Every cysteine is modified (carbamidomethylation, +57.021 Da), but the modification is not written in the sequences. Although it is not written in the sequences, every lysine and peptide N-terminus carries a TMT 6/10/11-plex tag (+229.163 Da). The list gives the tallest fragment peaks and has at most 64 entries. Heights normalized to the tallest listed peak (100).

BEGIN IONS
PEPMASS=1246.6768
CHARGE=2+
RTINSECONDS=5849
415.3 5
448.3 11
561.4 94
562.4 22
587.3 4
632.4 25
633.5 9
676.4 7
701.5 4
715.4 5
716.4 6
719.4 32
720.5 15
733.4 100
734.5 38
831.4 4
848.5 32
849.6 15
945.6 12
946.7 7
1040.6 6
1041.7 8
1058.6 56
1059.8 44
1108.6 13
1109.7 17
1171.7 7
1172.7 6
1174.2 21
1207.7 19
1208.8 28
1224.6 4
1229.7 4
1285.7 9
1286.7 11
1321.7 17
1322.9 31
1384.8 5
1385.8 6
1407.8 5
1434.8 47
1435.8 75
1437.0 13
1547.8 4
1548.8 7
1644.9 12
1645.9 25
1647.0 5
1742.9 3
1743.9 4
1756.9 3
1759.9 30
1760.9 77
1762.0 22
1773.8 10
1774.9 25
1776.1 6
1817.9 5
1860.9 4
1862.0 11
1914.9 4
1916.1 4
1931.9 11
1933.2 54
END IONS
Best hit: AFLASPEYVNLPIN[Deamidated]GNGKQ[Deamidated]
Confidence in the match: strong
Next best: AFLASPEYVNLPIN[Deamidated]GN[Deamidated]GKQ [very weak]
Molecular formula: C108[13C]8H180N24[15N]2O34 | Share of listed intensity explained: 62% | Cleavages seen: 13 of 18 | Protein: Glutathione S-transferase P (GSTP1, P09211) | Protein positions: 192-210 | Taxon: Homo sapiens | Residues whose order the peaks leave open: A1-F2, P6-E7, P12-I13, G17-Q19
Fragment matches under the best match:
448.3 → b2
561.4 → b3
562.4 → y3
632.4 → b4
633.5 → b4 13C
676.4 → y4
701.5 → b5-H2O
715.4 → y5-H2O
716.4 → y5-NH3
719.4 → b5
720.5 → b5 13C
733.4 → y5
734.5 → y5 13C
831.4 → y6-NH3
848.5 → y6
849.6 → y6 13C
945.6 → b7
946.7 → b7 13C
1040.6 → y8-H2O
1041.7 → y8-NH3
1058.6 → y8
1059.8 → y8 13C
1108.6 → b8
1171.7 → y9
1172.7 → y9 13C
1207.7 → b9
1285.7 → y10
1321.7 → b10
1384.8 → y11
1434.8 → b11
1547.8 → y12
1644.9 → b13
1742.9 → b14-NH3
1743.9 → b14-NH3 13C
1756.9 → y14-NH3
1759.9 → b14
1773.8 → y14
1860.9 → y15
1914.9 → y16-NH3
1916.1 → y16-NH3 13C
1931.9 → y16

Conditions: Sample origin: Homo sapiens. Sample conditions: material: bronchoalveolar lavage fluid supernatant; mixed groups: active TB pretreatment and end of treatment in one TMT set; extract: albumin and IgG depleted, C18 StageTip fractionated peptides; fraction: fraction 5. enzyme=trypsin. For these measurements the instrument was Orbitrap Fusion Lumos and fragmentation was done by CID. Fragment tolerance: 0.5 m/z.